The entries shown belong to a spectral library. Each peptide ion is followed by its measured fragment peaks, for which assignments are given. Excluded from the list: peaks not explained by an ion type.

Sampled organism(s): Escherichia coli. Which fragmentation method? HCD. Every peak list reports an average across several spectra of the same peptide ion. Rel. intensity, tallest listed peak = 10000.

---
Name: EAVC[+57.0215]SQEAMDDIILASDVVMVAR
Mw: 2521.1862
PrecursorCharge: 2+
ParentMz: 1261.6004
mz: [175.119, 201.087, 203.085, 246.156, 258.109, 300.155, 329.146, 345.224, 476.266, 575.335, 674.402, 804.319, 876.465, 947.501, 1060.587, 1173.668, 1286.753, 1401.774, 1516.807, 1647.844, 1718.890]
rel: [6416, 3833, 834, 2394, 1858, 551, 1855, 1357, 3955, 1783, 4167, 1249, 5649, 8501, 10000, 8838, 2822, 3601, 6450, 5312, 3396]
ann: ["y1", "b2", "internal AM", "y2", "internal QE", "b3", "internal QEA", "y3", "y4", "y5", "y6", "b7", "y8", "y9", "y10", "y11", "y12", "y13", "y14", "y15", "y16"]
Certainty: very strong

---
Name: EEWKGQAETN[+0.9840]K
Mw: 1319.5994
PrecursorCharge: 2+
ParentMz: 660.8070
mz: [101.071, 102.055, 129.102, 130.086, 147.113, 159.092, 231.098, 241.081, 244.129, 259.092, 262.139, 315.181, 345.177, 363.187, 427.160, 438.725, 445.171, 492.230, 523.254, 531.765, 563.267, 587.279, 596.286, 612.278, 630.290, 651.802, 691.325, 730.339, 731.331, 748.347, 876.443, 1062.519, 1174.495]
rel: [843, 1294, 9924, 1721, 3949, 8364, 1943, 1035, 645, 2610, 2583, 2319, 376, 2779, 509, 1213, 627, 777, 586, 4212, 1511, 892, 587, 607, 1104, 8602, 510, 1212, 389, 10000, 3822, 1794, 579]
ann: ["imm(Q)", "a1", "y1-H2O", "y1-NH3", "y1", "imm(W)", "a2", "b2-H2O", "y2-H2O", "b2", "y2", "internal WK", "y3-H2O", "y3", "b3-H2O", "y8(2+)", "b3", "y4", "y9-NH3(2+)", "y9(2+)", "y5", "y10-H2O(2+)", "y10(2+)", "b5-H2O", "b5", "parent-H2O(2+)", "y6", "y7-H2O", "y7-H2O isotope", "y7", "y8", "y9", "b10"]
Certainty: very strong